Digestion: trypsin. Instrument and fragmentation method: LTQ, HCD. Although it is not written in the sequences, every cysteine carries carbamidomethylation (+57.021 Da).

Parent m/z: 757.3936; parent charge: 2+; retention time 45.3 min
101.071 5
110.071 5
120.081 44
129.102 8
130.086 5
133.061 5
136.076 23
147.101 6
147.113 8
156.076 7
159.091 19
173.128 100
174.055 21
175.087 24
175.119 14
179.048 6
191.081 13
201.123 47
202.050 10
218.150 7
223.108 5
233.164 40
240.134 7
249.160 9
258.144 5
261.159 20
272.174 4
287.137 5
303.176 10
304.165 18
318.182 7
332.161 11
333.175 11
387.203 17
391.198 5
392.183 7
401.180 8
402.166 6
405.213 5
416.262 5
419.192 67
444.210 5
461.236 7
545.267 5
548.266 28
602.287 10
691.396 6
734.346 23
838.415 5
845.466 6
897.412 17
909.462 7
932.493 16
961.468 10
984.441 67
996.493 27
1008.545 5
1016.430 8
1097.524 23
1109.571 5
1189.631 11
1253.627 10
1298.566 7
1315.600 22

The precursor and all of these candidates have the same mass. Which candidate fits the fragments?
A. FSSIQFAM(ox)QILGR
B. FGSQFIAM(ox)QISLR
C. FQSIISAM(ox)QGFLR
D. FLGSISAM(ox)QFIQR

Option D.

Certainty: very strong
Marked peaks:
120.08  imm. F
233.16  a2
996.49  y8
261.16  b2
387.20  b4-H2O
932.49  y8-CH4SO
175.12  y1
1189.63  y11-CH4SO
1253.63  y11
303.18  y2
240.13  internal LGS-H2O
909.46  y7
318.18  b3
845.47  y7-CH4SO
691.40  y5
416.26  y3
258.14  internal LGS
405.21  b4
838.42  y6
1109.57  y9
101.07  imm. Q